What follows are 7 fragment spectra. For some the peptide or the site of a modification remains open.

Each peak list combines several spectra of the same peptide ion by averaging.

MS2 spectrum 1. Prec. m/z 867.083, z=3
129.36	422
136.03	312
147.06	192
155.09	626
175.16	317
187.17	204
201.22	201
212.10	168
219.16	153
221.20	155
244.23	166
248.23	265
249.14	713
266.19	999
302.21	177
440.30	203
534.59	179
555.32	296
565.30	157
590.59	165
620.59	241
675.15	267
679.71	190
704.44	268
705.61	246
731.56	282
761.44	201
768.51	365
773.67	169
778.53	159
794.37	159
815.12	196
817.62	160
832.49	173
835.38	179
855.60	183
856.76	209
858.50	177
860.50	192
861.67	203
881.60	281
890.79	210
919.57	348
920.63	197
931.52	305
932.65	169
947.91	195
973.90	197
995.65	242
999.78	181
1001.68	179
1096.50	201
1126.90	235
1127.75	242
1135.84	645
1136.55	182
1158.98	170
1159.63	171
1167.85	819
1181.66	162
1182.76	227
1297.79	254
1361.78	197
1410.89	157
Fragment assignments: y1 175.16, y6 768.51, y7 881.60, y8 995.65, y11 1361.78, y13++ 773.67, y15++ 890.79, y16++ 947.91, y20++ 1167.85, b2 266.19, b18++ 1001.68, b2-H2O 248.23, b2-NH3 249.14, imm(Y) 136.03
Leading candidate: HQPNLDDYAAIDNHNIGLM(ox)YLR
Confidence in the match: near certain
Monoisotopic mass: 2598.2285 Da; Bond coverage: 10 of 21

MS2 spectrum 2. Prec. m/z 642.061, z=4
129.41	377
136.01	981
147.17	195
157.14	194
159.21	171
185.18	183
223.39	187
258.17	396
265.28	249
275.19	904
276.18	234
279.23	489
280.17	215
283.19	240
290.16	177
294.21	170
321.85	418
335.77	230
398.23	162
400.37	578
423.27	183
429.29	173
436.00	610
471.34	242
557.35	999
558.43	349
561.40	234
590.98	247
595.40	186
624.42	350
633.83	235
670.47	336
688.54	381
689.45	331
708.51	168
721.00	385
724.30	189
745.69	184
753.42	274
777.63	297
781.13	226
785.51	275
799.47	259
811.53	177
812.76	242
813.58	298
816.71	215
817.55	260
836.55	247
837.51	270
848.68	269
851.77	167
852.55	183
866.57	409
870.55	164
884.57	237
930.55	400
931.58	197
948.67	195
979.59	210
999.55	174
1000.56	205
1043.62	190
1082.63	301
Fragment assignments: y1 147.17, y2 294.21, y6 688.54, y7 817.55, y8 930.55, y9 1043.62, y10++ 590.98, y12++ 721.00, y13++ 777.63, y15++ 848.68, y17++ 948.67, b2 275.19, b4 429.29, b5 557.35, b5++ 279.23, b6 670.47, b6++ 335.77, b7 799.47, b7++ 400.37, b8 870.55, b8++ 436.00, b9++ 471.34, b8-H2O 852.55, imm(Y) 136.01, b5 isotope 558.43, y8 isotope 931.58
Leading candidate: HHPGQIEAAAIMEHILEGSSYM(ox)K
Confidence in the match: near certain
Monoisotopic mass: 2564.2152 Da; Bond coverage: 16 of 22

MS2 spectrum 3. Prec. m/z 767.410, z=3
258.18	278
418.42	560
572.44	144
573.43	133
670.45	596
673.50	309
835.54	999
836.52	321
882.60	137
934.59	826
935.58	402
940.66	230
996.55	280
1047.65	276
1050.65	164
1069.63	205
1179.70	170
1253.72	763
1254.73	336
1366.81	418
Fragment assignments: y6 670.45, y8 882.60, y12 1253.72, y13 1366.81, b7 835.54, b7++ 418.42, b8 934.59, b9 1047.65, y10-H2O 1050.65, y11-NH3 1179.70, b18-H2O++ 996.55, b2-NH3 or y5-H2O++ 258.18, b7 isotope 836.52, b8 isotope 935.58, y12 isotope 1254.73
Leading candidate: HHVIGQYVIGQEGLVHELGSK
Confidence in the match: very likely
Monoisotopic mass: 2299.2073 Da; Bond coverage: 5 of 20

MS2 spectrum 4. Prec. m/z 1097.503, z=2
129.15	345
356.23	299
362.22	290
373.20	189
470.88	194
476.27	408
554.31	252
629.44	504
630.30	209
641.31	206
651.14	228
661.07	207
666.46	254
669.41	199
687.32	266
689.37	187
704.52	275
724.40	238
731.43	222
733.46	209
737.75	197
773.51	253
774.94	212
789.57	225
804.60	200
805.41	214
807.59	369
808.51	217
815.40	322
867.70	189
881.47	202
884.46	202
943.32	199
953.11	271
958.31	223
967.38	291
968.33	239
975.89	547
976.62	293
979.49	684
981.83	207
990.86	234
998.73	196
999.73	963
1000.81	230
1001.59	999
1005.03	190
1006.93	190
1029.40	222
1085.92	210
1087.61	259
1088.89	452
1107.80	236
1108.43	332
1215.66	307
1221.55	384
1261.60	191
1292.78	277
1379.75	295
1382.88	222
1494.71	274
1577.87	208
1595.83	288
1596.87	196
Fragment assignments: y3 362.22, y4 476.27, y6 704.52, y7 805.41, y9 979.49, y10 1108.43, y11 1221.55, y12 1292.78, y13 1379.75, y14 1494.71, y15 1595.83, y18++ 975.89, b7 815.40, b11 1215.66, y1-H2O 129.15, y6-NH3 687.32, y15-H2O++ 789.57, b8-H2O 884.46, parent-H2O++ 1088.89, y15 isotope 1596.87
Leading candidate: KDPEETDSALESSTEVNSQK
Confidence in the match: near certain
Monoisotopic mass: 2192.9921 Da; Bond coverage: 12 of 19

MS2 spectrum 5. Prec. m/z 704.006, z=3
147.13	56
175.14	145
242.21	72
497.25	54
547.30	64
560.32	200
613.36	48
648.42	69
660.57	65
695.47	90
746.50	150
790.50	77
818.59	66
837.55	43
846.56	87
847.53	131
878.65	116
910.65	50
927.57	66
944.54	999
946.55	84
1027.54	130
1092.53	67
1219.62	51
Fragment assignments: y1 175.14, y4 560.32, y7 847.53, y8 944.54, y10 1219.62, y13++ 746.50, y15++ 878.65, y8-NH3 927.57
Leading candidate: ILQTYNGTQM(ox)PGTEHTFR
Confidence in the match: very likely
Monoisotopic mass: 2108.9949 Da; Bond coverage: 7 of 17

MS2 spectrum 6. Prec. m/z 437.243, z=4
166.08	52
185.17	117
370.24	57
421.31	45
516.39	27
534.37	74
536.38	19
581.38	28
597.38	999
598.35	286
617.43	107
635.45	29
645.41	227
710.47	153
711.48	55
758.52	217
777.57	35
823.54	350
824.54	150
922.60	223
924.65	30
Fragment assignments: y3++ 185.17, y5 597.38, y6 710.47, y7 823.54, y8 922.60, b14-H2O++ 777.57, y5 isotope 598.35, y6 isotope 711.48
Leading candidate: FLELSPHVLIPMHGR
Confidence in the match: very likely
Monoisotopic mass: 1744.9447 Da; Bond coverage: 5 of 14

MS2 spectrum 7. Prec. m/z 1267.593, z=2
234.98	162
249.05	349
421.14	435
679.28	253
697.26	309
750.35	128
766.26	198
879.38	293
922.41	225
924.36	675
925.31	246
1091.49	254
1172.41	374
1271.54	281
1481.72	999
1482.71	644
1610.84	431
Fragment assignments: y10 1172.41, y11 1271.54, y13 1481.72, y14 1610.84, b6 697.26, b8 924.36, y7-NH3 766.26, b6-H2O 679.28, a2 249.05, b8 isotope 925.31, y13 isotope 1482.71
Leading candidate: FEFSADNIEPLVQTC(cam)M(ox)TTLSSK
Confidence in the match: toss-up

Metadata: The sample was taken from Zea mays. Ions fragmented via HCD. Fragment masses are of low resolution, good to about 0.5 m/z.